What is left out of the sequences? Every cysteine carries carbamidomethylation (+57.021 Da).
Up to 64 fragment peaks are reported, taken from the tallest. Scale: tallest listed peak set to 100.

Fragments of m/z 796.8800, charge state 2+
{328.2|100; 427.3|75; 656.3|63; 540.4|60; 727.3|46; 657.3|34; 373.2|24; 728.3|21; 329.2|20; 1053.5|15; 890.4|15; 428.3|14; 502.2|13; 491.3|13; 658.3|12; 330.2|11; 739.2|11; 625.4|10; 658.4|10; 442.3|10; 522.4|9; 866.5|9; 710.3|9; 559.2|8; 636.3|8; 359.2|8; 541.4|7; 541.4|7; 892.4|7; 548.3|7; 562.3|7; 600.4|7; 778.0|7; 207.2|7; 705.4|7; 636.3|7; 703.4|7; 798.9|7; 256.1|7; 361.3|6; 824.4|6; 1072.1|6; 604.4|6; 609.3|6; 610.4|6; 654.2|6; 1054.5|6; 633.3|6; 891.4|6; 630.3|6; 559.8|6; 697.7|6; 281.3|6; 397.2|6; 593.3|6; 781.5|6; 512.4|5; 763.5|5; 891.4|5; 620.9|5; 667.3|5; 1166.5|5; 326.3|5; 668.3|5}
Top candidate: DVLVLYYAPWCGH
Conf.: secure
Mods: only the fixed ones
Precursor error: -2.4 ppm
Intensity explained: 62%
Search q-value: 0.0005
Protein match: Protein disulfide-isomerase (PDI1, P17967)
Position in protein: 396-408
Organism: Saccharomyces cerevisiae
Observed mass: 1591.745 Da
Specificity: one end was not made by the enzyme
Annotated peaks:
328.2	b3
373.2	y3
427.3	b4
428.3	b4 13C
512.4	a5
522.4	b5-H2O
540.4	b5
541.4	b5 13C
559.2	y4
633.3	y10++
656.3	y5
657.3	y5 13C
703.4	b6
727.3	y6
728.3	y6 13C
866.5	b7
890.4	y7
891.4	y7 13C
1053.5	y8
1054.5	y8 13C
1166.5	y9

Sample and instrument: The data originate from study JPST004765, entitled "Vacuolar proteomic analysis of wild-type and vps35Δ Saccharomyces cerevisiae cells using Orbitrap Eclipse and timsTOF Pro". The sample was prepared from Saccharomyces cerevisiae. Vacuoles isolated from stationary-phase yeast cells; label-free LC-MS/MS acquired on Orbitrap Eclipse and timsTOF Pro for cross-validation. Sample conditions: strain: BY4741; material: isolated vacuoles; genotype: vps35 deletion; time: stationary phase. Digested with trypsin. The fragment scans are low resolution (about ±0.5 m/z).